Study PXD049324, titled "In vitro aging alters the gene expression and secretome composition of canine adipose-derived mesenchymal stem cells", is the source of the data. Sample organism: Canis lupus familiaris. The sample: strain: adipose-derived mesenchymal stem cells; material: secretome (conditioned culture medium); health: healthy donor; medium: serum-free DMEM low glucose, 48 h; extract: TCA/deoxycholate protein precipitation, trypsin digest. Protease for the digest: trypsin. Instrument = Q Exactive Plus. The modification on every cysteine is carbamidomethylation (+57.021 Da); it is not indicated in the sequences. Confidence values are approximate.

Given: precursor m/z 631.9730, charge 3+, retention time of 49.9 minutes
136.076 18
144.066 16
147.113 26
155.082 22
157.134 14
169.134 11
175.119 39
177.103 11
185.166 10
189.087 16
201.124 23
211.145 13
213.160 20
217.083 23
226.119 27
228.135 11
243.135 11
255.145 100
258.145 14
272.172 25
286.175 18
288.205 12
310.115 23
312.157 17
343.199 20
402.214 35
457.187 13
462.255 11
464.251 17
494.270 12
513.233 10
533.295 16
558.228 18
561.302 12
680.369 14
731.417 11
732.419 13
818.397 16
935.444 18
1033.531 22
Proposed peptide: DTISSEDLPQQFASLDK, very likely, 90%
Elemental formula: C81H128N20O32; Theoretical neutral mass: 1892.9004 Da; Precursor mass error: -1.7 ppm; Stretches of unproven order: D1-T2, I3-L8, P9-Q11, S14-D16
Fragment assignments: {"y1": 147.113, "a2": 189.087, "b2": 217.083, "y5-H2O^2+": 258.145, "b3-H2O": 312.157, "y4": 462.255, "y5": 533.295, "y6": 680.369, "y9": 1033.531}